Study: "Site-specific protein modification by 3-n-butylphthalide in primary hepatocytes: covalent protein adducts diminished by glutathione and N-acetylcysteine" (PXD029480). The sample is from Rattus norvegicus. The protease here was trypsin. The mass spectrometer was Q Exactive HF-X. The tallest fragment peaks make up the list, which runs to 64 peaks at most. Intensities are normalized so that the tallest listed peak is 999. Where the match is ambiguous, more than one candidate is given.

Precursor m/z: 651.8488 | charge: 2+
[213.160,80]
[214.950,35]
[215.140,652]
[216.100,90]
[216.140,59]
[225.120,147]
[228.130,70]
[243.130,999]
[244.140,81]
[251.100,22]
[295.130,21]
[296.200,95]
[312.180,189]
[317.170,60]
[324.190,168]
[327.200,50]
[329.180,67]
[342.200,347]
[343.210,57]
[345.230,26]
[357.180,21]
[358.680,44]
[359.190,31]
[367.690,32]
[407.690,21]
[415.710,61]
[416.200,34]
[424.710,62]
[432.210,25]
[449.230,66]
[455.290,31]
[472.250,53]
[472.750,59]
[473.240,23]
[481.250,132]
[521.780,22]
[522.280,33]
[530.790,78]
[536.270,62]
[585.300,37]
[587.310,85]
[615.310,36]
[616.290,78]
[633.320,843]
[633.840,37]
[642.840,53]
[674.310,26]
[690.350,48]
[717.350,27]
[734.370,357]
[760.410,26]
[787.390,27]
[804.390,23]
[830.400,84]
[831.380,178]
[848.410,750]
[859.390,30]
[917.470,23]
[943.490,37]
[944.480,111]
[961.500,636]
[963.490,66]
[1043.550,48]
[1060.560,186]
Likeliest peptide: ELVLNTPSHHR
How sure: 0.99
Chemical formula: C56H91N19O17; Calculated monoisotopic mass: 1301.6840 Da; Error: -0.8 ppm; Bond coverage: 8 of 10; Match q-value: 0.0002; Peptide ends: one end was not made by the enzyme; Residues whose order the peaks leave open: E1-L2, H10-R11
Identified fragments:
312.180: y(2)
449.230: y(3)
536.270: y(4)
633.320: y(5)
317.170: y(5)²⁺
734.370: y(6)
367.690: y(6)²⁺
848.410: y(7)
424.710: y(7)²⁺
961.500: y(8)
481.250: y(8)²⁺
1060.560: y(9)
530.790: y(9)²⁺
243.130: b(2)
342.200: b(3)
455.290: b(4)
432.210: y(3)-NH3
615.310: y(5)-H2O
616.290: y(5)-NH3
717.350: y(6)-NH3
358.680: y(6)-H2O²⁺
830.400: y(7)-H2O
831.380: y(7)-NH3
415.710: y(7)-H2O²⁺
416.200: y(7)-NH3²⁺
943.490: y(8)-H2O
944.480: y(8)-NH3
472.250: y(8)-H2O²⁺
1043.550: y(9)-NH3
521.780: y(9)-H2O²⁺
522.280: y(9)-NH3²⁺
225.120: b(2)-H2O
324.190: b(3)-H2O
215.140: a(2)
642.840: parent-H2O²⁺
213.160: LV internal
216.100: NT internal
327.200: VLN internal
329.180: LNT internal
472.750: y(8)-H2O²⁺+i